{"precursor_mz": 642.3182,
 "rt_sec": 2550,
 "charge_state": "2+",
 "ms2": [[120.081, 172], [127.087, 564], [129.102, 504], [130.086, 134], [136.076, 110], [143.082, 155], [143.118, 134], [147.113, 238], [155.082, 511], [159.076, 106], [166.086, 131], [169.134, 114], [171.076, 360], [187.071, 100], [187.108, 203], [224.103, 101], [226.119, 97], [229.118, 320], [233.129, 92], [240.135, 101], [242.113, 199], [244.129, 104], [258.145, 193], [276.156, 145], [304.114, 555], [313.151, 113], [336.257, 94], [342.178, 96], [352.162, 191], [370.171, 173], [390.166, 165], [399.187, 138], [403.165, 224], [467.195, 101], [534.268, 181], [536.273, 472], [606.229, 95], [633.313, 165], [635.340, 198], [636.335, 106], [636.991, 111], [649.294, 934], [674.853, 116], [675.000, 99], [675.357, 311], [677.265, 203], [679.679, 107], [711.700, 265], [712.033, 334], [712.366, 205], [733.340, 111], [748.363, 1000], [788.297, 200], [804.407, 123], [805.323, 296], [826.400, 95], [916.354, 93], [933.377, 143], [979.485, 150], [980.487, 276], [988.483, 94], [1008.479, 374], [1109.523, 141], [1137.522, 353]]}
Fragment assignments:
147.113  y1 +K
276.156  y2 +E
536.273  y4 +PY
635.340  y5 +V
534.268  b4
649.294  b5 +D
748.363  b6 +V
1008.479  b8 +PY
1137.522  b9 +E
129.102  y1-H2O
130.086  y1-NH3
258.145  y2-H2O
733.340  y6-NH3
1109.523  y9-H2O
980.487  a8
633.313  precursor-H2O++
390.166  internal PYE
136.076  Y immonium
Possible peptides:
#1 RVYDDVPYEK (prob. 99%)
Modifications: none | Chemical formula: C58H86N14O19 | Theoretical neutral mass: 1282.6194 Da | Explained intensity: 40% | Bond coverage: 5 of 9 | Source protein: Actin filament-associated protein 1-like 1 (AFAP1L1, Q8TED9) | Protein's organism: Homo sapiens | Observed mass: 1282.622 Da

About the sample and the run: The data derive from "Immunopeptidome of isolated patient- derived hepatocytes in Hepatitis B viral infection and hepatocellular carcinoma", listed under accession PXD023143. Source organism: Homo sapiens. The study maps HLA class I peptides presented by primary hepatocytes isolated from liver tissue of patients with HBV infection and/or hepatocellular carcinoma, to find HBV-derived and tumour-associated antigen peptides for immunotherapy. Hepatocytes from tumour-free and tumour tissues were isolated without perfusion, HLA-I complexes were immunoprecipitated, and the eluted peptides were identified by LC-MS/MS. Recorded for this sample: extract: HLA-I bound peptides (immunoprecipitation). The spectra come from peptides that were not subjected to protease digestion. Instrument: Orbitrap Fusion Lumos, HCD.